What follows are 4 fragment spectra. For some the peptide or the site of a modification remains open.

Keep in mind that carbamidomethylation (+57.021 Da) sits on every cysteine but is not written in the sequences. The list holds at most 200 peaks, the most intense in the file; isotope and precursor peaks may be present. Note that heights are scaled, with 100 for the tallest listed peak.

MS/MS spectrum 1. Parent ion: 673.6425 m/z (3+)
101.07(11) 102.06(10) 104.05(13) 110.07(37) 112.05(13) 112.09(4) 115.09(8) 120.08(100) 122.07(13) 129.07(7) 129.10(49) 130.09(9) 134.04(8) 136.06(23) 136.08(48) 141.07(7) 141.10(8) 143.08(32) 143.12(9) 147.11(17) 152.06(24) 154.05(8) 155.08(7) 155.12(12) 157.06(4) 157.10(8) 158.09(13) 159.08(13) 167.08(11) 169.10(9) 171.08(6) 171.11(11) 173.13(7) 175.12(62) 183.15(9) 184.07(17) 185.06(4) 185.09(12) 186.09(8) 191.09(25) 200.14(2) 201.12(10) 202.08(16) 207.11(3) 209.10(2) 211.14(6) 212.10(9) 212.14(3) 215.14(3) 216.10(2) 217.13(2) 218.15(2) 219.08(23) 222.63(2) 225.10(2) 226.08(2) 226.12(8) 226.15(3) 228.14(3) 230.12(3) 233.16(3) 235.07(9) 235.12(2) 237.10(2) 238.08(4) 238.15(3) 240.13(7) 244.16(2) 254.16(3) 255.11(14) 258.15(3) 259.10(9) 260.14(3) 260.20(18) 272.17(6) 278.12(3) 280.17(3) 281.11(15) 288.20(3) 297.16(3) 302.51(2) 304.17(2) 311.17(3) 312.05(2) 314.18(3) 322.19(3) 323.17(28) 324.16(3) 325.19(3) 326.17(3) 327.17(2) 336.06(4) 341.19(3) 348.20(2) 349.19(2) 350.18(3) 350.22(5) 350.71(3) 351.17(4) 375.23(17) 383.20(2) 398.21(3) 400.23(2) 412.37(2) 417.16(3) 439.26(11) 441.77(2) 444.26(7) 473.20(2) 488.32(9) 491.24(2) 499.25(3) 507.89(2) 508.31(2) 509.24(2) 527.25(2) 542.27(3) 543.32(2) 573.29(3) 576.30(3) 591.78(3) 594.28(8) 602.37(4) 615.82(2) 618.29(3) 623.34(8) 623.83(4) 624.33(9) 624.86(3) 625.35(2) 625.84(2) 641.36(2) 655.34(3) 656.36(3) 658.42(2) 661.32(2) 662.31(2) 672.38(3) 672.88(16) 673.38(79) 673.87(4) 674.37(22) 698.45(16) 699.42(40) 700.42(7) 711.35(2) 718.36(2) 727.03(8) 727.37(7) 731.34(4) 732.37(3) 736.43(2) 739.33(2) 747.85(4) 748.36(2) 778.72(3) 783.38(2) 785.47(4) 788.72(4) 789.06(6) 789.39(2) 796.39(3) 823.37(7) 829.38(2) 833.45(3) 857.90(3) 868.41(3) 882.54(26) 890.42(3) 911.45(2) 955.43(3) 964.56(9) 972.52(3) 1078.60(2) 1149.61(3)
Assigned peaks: 175.12 [y1 +R], 288.20 [y2 +L], 375.23 [y3 +S], 488.32 [y4 +I], 602.37 [y5 +N], 699.42 [y6 +P], 350.22 [y6^2], 219.08 [b2 +SM], 158.09 [y1-NH3], 191.09 [a2], 304.17 [a3], 104.05 [imm. M], 112.09 [imm. R-NH3], 700.42 [y6 13C]
First choice: SMLGMS[Phospho]M[Oxidation]ANTSLPNISLR
Estimated probability: 30%
Lower-ranked matches: SMLGM[Oxidation]SMANTS[Phospho]LPNISLR, probability 20%; SMLGM[Oxidation]S[Phospho]MANTSLPNISLR, probability 20%; SMLGM[Oxidation]SMANT[Phospho]SLPNISLR, probability 15%
Protein: SAC3/GANP/THP3 conserved domain-containing protein (NCU01288, V5IMZ5)

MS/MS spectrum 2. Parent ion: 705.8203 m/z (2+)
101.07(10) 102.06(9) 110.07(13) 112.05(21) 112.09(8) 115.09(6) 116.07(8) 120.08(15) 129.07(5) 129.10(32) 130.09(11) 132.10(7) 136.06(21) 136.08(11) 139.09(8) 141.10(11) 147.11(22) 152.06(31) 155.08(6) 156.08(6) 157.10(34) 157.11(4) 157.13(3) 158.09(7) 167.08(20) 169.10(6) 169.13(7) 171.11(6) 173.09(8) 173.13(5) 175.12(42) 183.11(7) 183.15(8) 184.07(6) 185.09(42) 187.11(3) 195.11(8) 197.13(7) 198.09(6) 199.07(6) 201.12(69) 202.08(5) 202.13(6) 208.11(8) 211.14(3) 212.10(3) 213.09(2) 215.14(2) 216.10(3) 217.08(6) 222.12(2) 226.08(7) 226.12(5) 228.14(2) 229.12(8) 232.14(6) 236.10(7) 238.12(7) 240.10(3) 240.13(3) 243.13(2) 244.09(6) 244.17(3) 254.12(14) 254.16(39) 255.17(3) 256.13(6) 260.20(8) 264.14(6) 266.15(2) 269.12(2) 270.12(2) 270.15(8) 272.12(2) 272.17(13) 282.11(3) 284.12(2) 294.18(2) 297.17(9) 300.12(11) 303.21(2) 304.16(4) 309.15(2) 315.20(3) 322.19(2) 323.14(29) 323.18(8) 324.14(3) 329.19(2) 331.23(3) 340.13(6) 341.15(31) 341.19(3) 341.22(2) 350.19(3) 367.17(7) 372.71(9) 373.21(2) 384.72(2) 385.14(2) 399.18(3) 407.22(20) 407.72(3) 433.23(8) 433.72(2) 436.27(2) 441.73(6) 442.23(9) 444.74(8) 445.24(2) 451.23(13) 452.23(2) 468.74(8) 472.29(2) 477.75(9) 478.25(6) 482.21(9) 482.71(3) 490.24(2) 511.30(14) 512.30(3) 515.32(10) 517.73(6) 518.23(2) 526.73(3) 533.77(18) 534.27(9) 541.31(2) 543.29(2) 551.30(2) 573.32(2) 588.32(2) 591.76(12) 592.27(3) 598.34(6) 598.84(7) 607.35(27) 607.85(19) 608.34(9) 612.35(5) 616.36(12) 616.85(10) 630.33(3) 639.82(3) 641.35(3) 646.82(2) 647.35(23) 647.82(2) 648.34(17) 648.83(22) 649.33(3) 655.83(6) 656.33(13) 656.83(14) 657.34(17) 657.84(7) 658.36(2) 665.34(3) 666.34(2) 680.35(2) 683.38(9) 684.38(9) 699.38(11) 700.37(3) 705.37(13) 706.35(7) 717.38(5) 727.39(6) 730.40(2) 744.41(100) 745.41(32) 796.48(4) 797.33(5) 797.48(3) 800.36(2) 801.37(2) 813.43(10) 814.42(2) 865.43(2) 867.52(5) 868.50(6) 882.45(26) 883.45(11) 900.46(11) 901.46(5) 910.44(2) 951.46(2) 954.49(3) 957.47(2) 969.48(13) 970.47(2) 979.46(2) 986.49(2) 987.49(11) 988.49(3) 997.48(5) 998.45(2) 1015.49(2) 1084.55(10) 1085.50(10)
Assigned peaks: 175.12 [y1 +R], 304.16 [y2 +E], 451.23 [y3 +F], 647.35 [y5 +PV], 744.41 [y6 +P], 372.71 [y6^2], 591.76 [y10^2], 229.12 [b2 +DI], 157.11 [y1-H2O], 158.09 [y1-NH3], 433.23 [y3-H2O], 727.39 [y6-NH3], 813.43 [y7-H3PO4], 407.22 [y7-H3PO4^2], 900.46 [y8-H3PO4], 987.49 [y9-H3PO4], 1084.55 [y10-H3PO4], 201.12 [a2], 656.83 [parent-H3PO4^2], 254.12 [internal-PSS-H2O], 272.12 [internal-PSS], 294.18 [internal-PPV], 102.06 [imm. E], 112.09 [imm. R-NH3], 120.08 [imm. F], 202.13 [a2 13C], 373.21 [y6^2 13C], 407.72 [y7-H3PO4^2 13C], 592.27 [y10^2 13C], 657.34 [parent-H3PO4^2 13C], 657.84 [parent-H3PO4^2 13C2], 745.41 [y6 13C], 901.46 [y8-H3PO4 13C], 988.49 [y9-H3PO4 13C]
First choice: DIPSSS[Phospho]PPVFER
Estimated probability: 95%
Elemental formula: C59H92N15O23P | Protein: BRCT domain-containing protein (NCU08879, Q7S757)

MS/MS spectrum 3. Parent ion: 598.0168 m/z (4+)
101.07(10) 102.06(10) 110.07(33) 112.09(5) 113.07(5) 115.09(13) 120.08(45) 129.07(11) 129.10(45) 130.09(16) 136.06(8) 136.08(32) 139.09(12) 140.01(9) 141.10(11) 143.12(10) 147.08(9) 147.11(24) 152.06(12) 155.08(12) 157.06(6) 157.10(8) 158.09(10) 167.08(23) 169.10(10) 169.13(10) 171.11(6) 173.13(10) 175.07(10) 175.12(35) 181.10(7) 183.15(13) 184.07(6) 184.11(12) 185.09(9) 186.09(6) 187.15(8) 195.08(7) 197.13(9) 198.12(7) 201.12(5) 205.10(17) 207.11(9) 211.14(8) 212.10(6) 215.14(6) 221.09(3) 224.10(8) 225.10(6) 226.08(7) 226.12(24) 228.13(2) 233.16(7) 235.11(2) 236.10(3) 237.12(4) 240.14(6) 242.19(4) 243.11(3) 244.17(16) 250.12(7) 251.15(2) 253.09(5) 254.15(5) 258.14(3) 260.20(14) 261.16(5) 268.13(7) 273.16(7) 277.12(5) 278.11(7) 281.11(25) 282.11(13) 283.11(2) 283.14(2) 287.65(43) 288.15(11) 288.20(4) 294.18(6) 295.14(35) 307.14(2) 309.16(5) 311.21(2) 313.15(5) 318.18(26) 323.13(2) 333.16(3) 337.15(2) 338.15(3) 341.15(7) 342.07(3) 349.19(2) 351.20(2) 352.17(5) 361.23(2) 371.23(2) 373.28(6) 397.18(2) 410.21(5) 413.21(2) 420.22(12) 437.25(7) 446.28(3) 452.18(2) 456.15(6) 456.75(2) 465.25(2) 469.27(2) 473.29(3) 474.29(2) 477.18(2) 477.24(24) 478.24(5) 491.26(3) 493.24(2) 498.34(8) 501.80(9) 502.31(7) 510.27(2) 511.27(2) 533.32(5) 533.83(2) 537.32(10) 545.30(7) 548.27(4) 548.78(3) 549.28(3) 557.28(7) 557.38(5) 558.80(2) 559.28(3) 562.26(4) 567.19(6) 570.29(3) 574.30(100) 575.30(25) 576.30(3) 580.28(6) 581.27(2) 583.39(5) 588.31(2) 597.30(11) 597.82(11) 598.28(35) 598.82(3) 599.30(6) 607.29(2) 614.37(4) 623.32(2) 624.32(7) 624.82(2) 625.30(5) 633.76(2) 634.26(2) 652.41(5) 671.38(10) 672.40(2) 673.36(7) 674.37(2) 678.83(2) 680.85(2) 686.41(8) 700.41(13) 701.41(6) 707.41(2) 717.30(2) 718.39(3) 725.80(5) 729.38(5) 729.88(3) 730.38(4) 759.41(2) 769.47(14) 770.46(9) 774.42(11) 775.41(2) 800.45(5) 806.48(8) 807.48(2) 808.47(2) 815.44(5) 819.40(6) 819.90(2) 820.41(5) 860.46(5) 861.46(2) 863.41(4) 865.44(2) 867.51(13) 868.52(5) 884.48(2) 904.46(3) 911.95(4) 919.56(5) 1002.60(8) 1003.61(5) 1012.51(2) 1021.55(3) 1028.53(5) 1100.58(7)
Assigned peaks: 147.11 [y1 +K], 260.20 [y2 +L], 373.28 [y3 +L], 187.15 [y3^2], 769.47 [y7], 884.48 [y8 +D], 1021.55 [y9 +H], 623.32 [y11^2 +SH], 863.41 [y15^2], 911.95 [y16^2 +P], 175.07 [b2 +SS], 342.07 [b3 +S[Phospho]], 567.19 [b5 +PQ], 129.10 [y1-H2O], 130.09 [y1-NH3], 242.19 [y2-H2O], 678.83 [y12-H2O^2], 157.06 [b2-H2O], 341.15 [b4-H3PO4], 147.08 [a2], 101.07 [imm. Q], 102.06 [imm. E], 110.07 [imm. H], 136.08 [imm. Y], 770.46 [y7 13C]
First choice: SSS[Phospho]PQPSTYESHHDPNNALLK
Estimated probability: 50%
Lower-ranked matches: SSSPQPS[Phospho]TYESHHDPNNALLK, probability 10%; SSSPQPSTY[Phospho]ESHHDPNNALLK, probability 5%; SSSPQPSTYES[Phospho]HHDPNNALLK, probability 5%

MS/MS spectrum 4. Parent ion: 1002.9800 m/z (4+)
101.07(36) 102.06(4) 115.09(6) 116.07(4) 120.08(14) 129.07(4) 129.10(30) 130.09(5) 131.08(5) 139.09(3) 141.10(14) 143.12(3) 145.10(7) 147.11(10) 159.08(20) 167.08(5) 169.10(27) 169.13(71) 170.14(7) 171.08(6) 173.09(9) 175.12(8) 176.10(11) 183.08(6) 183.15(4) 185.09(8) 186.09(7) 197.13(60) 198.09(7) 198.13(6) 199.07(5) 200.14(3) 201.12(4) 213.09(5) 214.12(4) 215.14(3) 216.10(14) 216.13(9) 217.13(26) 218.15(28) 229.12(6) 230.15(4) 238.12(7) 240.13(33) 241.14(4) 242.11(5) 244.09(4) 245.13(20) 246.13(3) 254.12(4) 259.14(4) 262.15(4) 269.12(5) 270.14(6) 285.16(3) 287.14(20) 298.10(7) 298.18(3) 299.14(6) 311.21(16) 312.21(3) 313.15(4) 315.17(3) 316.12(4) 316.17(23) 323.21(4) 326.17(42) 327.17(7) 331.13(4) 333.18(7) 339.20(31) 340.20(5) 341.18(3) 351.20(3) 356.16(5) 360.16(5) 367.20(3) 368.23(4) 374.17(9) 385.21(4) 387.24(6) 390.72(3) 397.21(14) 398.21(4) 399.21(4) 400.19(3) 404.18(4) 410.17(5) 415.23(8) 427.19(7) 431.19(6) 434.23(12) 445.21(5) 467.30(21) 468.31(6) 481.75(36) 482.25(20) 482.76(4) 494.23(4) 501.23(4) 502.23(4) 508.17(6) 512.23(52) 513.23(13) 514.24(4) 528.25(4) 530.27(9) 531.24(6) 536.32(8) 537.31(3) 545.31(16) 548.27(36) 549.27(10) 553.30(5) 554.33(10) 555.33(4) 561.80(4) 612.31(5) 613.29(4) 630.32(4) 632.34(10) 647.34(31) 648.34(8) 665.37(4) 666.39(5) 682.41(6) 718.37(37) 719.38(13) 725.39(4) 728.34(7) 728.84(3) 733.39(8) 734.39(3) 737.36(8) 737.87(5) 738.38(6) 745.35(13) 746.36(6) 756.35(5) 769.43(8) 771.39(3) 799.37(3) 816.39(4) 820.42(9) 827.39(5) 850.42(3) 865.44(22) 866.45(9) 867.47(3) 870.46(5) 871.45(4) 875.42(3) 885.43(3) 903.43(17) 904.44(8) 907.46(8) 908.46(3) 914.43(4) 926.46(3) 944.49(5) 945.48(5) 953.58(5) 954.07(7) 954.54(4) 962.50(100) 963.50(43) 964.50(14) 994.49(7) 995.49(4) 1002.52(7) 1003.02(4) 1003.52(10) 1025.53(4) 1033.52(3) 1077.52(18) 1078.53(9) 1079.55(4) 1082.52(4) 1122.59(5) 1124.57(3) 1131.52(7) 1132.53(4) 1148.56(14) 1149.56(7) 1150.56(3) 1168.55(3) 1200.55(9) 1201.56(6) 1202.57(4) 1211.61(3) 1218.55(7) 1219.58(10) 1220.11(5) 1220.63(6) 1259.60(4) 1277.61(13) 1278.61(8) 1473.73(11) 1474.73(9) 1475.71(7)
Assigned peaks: 147.11 [y1 +K], 218.15 [y2 +A], 333.18 [y3 +D], 434.23 [y4 +T], 548.27 [y5 +N], 647.34 [y6 +V], 718.37 [y7 +A], 865.44 [y8 +F], 962.50 [y9 +P], 481.75 [y9^2], 1077.52 [y10 +D], 1148.56 [y11 +A], 1277.61 [y12 +E], 1473.73 [y14 +PV], 737.36 [y14^2], 159.08 [b2 +TG], 287.14 [b3 +Q], 374.17 [b4 +S], 445.21 [b5 +A], 903.43 [b9], 1131.52 [b11 +PM], 129.10 [y1-H2O], 130.09 [y1-NH3], 200.14 [y2-H2O], 201.12 [y2-NH3], 315.17 [y3-H2O], 531.24 [y5-NH3], 944.49 [y9-H2O], 1259.60 [y12-H2O], 269.12 [b3-H2O], 356.16 [b4-H2O], 427.19 [b5-H2O], 885.43 [b9-H2O], 1200.55 [b12-H3PO4], 728.34 [b15-H3PO4^2], 131.08 [a2], 259.14 [a3], 240.13 [internal-PAA], 285.16 [internal-AVN], 298.10 [internal-EAD-H2O], 316.12 [internal-EAD], 316.17 [internal-PFA], 326.17 [internal-PVE], 331.13 [internal-NTD], 339.20 [internal-PAAV], 360.16 [internal-DPF], 368.23 [internal-KPAA], 397.21 [internal-PVEA], 415.23 [internal-PFAV], 512.23 [internal-PVEAD], 101.07 [imm. Q], 102.06 [imm. E], 120.08 [imm. F], 241.14 [internal-PAA 13C], 327.17 [internal-PVE 13C], 340.20 [internal-PAAV 13C], 398.21 [internal-PVEA 13C], 482.25 [y9^2 13C], 482.76 [y9^2 13C2], 513.23 [internal-PVEAD 13C], 514.24 [internal-PVEAD 13C2], 549.27 [y5 13C], 648.34 [y6 13C], 719.38 [y7 13C], 728.84 [b15-H3PO4^2 13C], 737.87 [y14^2 13C], 866.45 [y8 13C], 963.50 [y9 13C], 964.50 [y9 13C2], 1078.53 [y10 13C], 1132.53 [b11 13C], 1149.56 [y11 13C], 1150.56 [y11 13C2], 1201.56 [b12-H3PO4 13C], 1278.61 [y12 13C], 1474.73 [y14 13C]
First choice: TGQSATSNRPMS[Phospho]PASITSQSKPAAVPVEADPFAVNTDAK
Estimated probability: 40%
Lower-ranked matches: TGQSATSNRPMSPAS[Phospho]ITSQSKPAAVPVEADPFAVNTDAK, probability 40%; TGQSATSNRPMSPASITS[Phospho]QSKPAAVPVEADPFAVNTDAK, probability 5%; TGQSATSNRPMSPASITSQS[Phospho]KPAAVPVEADPFAVNTDAK, probability 5%
Protein: EF hand domain-containing protein (NCU09469, Q7SC12)

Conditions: Sample from Neurospora crassa. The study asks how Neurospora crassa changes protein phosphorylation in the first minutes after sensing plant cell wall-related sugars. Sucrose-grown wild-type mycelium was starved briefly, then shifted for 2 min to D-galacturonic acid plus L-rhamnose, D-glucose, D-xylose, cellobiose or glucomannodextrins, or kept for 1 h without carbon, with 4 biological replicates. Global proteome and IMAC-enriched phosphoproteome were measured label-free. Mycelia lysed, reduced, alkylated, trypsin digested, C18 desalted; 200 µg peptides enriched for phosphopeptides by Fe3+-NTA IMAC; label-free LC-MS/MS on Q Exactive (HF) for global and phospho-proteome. Peptides were generated by digestion with trypsin.